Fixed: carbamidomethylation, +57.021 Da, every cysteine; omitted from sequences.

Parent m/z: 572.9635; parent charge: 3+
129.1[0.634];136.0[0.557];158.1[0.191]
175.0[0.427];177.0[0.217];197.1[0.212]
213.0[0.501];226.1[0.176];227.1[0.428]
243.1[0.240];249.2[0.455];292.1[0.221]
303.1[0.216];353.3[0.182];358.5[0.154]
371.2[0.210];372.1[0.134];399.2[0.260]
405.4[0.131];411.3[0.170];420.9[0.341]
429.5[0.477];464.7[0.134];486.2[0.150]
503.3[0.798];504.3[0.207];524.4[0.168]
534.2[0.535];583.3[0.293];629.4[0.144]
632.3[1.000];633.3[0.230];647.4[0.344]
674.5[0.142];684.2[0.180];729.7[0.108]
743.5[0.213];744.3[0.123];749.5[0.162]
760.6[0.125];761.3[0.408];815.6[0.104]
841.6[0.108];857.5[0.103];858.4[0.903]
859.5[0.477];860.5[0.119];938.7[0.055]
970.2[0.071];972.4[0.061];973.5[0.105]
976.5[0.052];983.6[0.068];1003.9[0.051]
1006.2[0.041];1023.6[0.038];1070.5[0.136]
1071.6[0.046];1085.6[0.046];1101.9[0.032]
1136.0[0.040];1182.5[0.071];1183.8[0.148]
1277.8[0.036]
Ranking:
1. LYKELPDPQ[Deamidated]ESIQR: 0.95
Mass error: -2.5 ppm
Explained intensity: 56%
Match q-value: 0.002
Residues the ladder does not order: L1-E4, S11-I12
Annotated peaks:
129.1[0.634] n/a;136.0[0.557] immonium Y;158.1[0.191] y1-NH3
175.0[0.427] y1;177.0[0.217] n/a;197.1[0.212] n/a
213.0[0.501] n/a;226.1[0.176] n/a;227.1[0.428] n/a
243.1[0.240] n/a;249.2[0.455] a2;292.1[0.221] n/a
303.1[0.216] y2;353.3[0.182] n/a;358.5[0.154] n/a
371.2[0.210] n/a;372.1[0.134] n/a;399.2[0.260] y3-NH3
405.4[0.131] n/a;411.3[0.170] n/a;420.9[0.341] n/a
429.5[0.477] y7(2+);464.7[0.134] n/a;486.2[0.150] y4-NH3
503.3[0.798] y4;504.3[0.207] y4 iso1;524.4[0.168] n/a
534.2[0.535] b4;583.3[0.293] y10-H2O(2+);629.4[0.144] b5-H2O
632.3[1.000] y5;633.3[0.230] y5 iso1;647.4[0.344] b5
674.5[0.142] n/a;684.2[0.180] n/a;729.7[0.108] n/a
743.5[0.213] n/a;744.3[0.123] n/a;749.5[0.162] n/a
760.6[0.125] n/a;761.3[0.408] y6;815.6[0.104] n/a
841.6[0.108] n/a;857.5[0.103] n/a;858.4[0.903] y7
859.5[0.477] y7 iso1;860.5[0.119] n/a;938.7[0.055] n/a
970.2[0.071] n/a;972.4[0.061] n/a;973.5[0.105] y8
976.5[0.052] n/a;983.6[0.068] n/a;1003.9[0.051] n/a
1006.2[0.041] n/a;1023.6[0.038] n/a;1070.5[0.136] y9
1071.6[0.046] y9 iso1;1085.6[0.046] b9;1101.9[0.032] n/a
1136.0[0.040] n/a;1182.5[0.071] n/a;1183.8[0.148] n/a
1277.8[0.036] n/a

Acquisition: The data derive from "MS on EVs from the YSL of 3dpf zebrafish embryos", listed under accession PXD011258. The analysed material came from Danio rerio. The enzyme used for digestion was trypsin. Spectra were recorded on LTQ Orbitrap using HCD fragmentation. MS2 resolution: low (0.5 m/z tolerance).